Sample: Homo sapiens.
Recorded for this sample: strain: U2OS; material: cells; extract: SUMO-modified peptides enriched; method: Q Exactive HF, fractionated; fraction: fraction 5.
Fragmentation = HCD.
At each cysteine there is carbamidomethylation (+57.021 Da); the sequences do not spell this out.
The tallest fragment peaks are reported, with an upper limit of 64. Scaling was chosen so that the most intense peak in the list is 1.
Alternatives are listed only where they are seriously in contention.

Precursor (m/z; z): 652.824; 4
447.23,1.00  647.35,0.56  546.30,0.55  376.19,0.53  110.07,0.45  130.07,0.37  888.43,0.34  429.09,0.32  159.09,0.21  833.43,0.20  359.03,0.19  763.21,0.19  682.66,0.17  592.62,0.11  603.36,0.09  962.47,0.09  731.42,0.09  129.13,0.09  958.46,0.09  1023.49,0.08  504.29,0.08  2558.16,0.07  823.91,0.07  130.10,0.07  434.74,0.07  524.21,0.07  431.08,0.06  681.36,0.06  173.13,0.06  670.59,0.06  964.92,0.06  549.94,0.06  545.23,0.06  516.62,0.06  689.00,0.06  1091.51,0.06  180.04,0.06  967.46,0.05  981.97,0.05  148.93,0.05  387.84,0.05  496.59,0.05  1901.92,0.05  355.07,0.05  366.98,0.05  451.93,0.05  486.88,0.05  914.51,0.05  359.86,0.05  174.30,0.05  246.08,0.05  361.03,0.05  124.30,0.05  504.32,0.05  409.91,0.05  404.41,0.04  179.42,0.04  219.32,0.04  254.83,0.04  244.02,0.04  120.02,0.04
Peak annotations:
110.07: imm H
159.09: imm W
376.19: y4
434.74: b7++
447.23: y5
504.29: b4
524.21: int. HQEE
546.30: y6
592.62: b14+++
603.36: b5
647.35: y7
731.42: b6
823.91: b13++
833.43: y8
888.43: b14++
962.47: y9
1091.51: y10
Best hit: RISFVQHQQQHQEEWTVAGSGR
Confidence: 0.99
PTMs: none
Molecular formula: C112H170N38O35
Calculated mass: 2607.2691 Da
Backbone bonds with an ion: 11 of 21
Measured neutral mass: 2607.267 Da
Order not fixed by the main ion series: R1-F4, Q8-Q12, G19-R22